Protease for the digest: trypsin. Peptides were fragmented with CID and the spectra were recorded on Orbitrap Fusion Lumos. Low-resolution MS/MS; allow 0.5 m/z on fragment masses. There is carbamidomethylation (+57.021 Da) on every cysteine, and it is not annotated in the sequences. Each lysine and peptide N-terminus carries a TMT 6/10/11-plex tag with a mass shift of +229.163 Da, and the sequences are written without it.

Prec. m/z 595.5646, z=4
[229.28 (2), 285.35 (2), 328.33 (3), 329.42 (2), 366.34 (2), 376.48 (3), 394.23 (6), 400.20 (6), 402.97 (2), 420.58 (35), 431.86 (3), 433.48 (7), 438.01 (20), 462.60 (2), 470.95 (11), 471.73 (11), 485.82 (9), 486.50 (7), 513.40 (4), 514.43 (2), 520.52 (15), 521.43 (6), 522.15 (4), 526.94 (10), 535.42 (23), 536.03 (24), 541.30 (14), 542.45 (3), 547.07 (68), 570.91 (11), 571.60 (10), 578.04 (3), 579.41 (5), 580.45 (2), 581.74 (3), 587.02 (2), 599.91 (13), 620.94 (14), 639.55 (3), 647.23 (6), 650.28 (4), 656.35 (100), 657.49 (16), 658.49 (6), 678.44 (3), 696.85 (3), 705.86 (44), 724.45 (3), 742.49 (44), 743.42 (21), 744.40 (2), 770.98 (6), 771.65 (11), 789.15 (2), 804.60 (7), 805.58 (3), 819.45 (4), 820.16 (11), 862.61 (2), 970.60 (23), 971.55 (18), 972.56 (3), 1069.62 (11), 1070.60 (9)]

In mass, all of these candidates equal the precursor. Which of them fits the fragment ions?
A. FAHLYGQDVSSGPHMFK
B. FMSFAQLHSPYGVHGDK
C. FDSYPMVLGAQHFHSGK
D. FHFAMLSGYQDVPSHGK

FDSYPMVLGAQHFHSGK (C). The counts of b and y ions that match are 2 for A, 6 for B, 23 for C and 11 for D.

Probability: 99%
Fragment annotation: 547.07 = y13+++, 742.49 = b4, 705.86 = y11++, 420.58 = b5++, 535.42 = y7++ or b7++, 970.60 = b6, 743.42 = b4 iso1, 438.01 = y10+++, 971.55 = b6 iso1, 657.49 = y4, 520.52 = y3, 470.95 = y11+++, 1069.62 = b7 or y7, 570.91 = y8++, 485.82 = b6++, 433.48 = y2, 804.60 = y5, 521.43 = y3 iso1, 770.98 = y12++, 658.49 = y4 iso1, 579.41 = b3, 819.45 = y13++, 376.48 = y1, 805.58 = y5 iso1, 639.55 = y4-H2O, 724.45 = b4-H2O, 402.97 = y5++, 580.45 = b3 iso1